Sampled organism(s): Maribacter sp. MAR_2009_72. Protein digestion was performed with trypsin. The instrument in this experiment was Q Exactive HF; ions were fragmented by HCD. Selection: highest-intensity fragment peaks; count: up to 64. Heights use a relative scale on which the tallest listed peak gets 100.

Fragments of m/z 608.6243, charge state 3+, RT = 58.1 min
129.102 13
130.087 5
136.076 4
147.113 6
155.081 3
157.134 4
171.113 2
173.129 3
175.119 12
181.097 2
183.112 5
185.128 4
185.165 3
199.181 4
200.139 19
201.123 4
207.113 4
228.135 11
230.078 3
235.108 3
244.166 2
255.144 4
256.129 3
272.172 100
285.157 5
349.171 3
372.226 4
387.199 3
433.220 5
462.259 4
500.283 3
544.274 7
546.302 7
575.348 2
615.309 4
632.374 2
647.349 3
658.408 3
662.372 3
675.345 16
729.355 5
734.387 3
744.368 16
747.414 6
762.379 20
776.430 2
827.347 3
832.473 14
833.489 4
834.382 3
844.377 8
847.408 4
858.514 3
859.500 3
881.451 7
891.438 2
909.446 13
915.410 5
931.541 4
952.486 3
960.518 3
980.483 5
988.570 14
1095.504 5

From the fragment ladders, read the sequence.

The precursor at m/z 608.6243, charge 3+, has a neutral mass of 1822.851 Da.

y ions: C-terminus first, starting mass water plus a proton (19.018):
y1 175.119: +156.101 = R
y2 272.172: +97.053 = P
y3 387.199: +115.027 = D
y4 500.283: +113.084 = L/I
y5 615.309: +115.026 = D
y6 729.355: +114.046 = N
y7 844.377: +115.022 = D
y8 915.410: +71.033 = A
Mass difference, last y ion to MH+: 908.45 = an unread stretch

Reading the b ions from the N-terminus, with a proton (1.007) as the start:
b? 433.220: +432.213 = an unread stretch
b? 546.302: +113.082 = L/I
b? 675.345: +129.043 = E
b? 762.379: +87.034 = S
b? 909.446: +147.067 = F
b? 980.483: +71.037 = A
b? 1095.504: +115.021 = D

What the steps support is [432.213]LESFADNDLDPR; they leave the rest open. L is written for L/I.

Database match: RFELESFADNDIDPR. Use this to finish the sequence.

The gap of 432.213 is RFE, calculated 432.212.
Peptide mass: 1822.849 Da (calculated).

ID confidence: 0.99
Fragment matches:
| m/z | ion |
|---|---|
| 175.119 | y1 +R |
| 272.172 | y2 +P |
| 387.199 | y3 +D |
| 500.283 | y4 +I |
| 615.309 | y5 +D |
| 729.355 | y6 +N |
| 844.377 | y7 +D |
| 915.410 | y8 +A |
| 834.382 | y14²⁺ |
| 433.220 | b3 +RFE |
| 546.302 | b4 +L |
| 675.345 | b5 +E |
| 762.379 | b6 +S |
| 909.446 | b7 +F |
| 980.483 | b8 +A |
| 1095.504 | b9 +D |
| 255.144 | y2-NH3 |
| 827.347 | y7-NH3 |
| 744.368 | b6-H2O |
| 891.438 | b7-H2O |
| 647.349 | a5 |
| 734.387 | a6 |
| 881.451 | a7 |
| 952.486 | a8 |
| 207.113 | int. SF-CO |
| 230.078 | int. DN |
| 235.108 | int. SF |